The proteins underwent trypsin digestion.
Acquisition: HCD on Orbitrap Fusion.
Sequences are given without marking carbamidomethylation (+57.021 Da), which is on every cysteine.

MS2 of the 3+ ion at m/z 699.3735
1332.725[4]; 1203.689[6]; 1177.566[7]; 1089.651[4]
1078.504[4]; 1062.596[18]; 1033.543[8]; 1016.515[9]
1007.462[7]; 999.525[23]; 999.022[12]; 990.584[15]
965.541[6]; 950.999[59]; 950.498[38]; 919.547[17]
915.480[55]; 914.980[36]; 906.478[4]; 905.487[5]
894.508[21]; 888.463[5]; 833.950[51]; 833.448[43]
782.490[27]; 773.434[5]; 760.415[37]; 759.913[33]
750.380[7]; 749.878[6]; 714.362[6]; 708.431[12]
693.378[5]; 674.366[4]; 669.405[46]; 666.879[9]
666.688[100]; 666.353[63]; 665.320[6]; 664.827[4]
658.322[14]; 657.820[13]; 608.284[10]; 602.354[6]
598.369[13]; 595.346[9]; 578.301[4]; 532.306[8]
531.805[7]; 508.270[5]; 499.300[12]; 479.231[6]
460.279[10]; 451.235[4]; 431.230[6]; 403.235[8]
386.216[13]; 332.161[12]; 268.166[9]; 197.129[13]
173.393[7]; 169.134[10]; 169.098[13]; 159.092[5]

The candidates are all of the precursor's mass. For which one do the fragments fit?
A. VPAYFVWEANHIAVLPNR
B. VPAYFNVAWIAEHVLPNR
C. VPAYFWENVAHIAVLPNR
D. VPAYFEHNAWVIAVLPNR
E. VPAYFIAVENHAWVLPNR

VPAYFWENVAHIAVLPNR, candidate C.

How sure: 0.99
Annotation:
ion	m/z
y17^3 M+1	666.688
y17^3	666.353
y16^2 M+1	950.999
y15^2 M+1	915.480
y14^2 M+1	833.950
y6	669.405
y14^2	833.448
y16^2	950.498
y13^2 M+1	760.415
y15^2	914.980
y13^2	759.913
y7	782.490
y17^2 M+1	999.525
y8	919.547
y9	990.584
b11^2 M+1	658.322
int PA	169.098
b11^2	657.820
y3	386.216
y5	598.369
b2	197.129
y17^2	999.022
int PAY	332.161
y4	499.300
a2	169.134
y8^2	460.279
y12^2	666.879
b3	268.166
a4	403.235
b10	1177.566
b13^2 M+1	750.380
b8	1007.462
y11^2	602.354
b13^2	749.878
int PAYF	479.231
b4	431.230
b12^2	714.362
y11	1203.689
imm. W	159.092
parent-H2O^3	693.378
b5	578.301
y10	1089.651
Likely co-fragmented peptide: QALQHLVDQPAWITSFLK, charge 3, m/z 699.05; its peaks: y5 595.346, y6 708.431, y7 894.508, b8 905.487, y8 965.541, b9 1033.543, y9 1062.596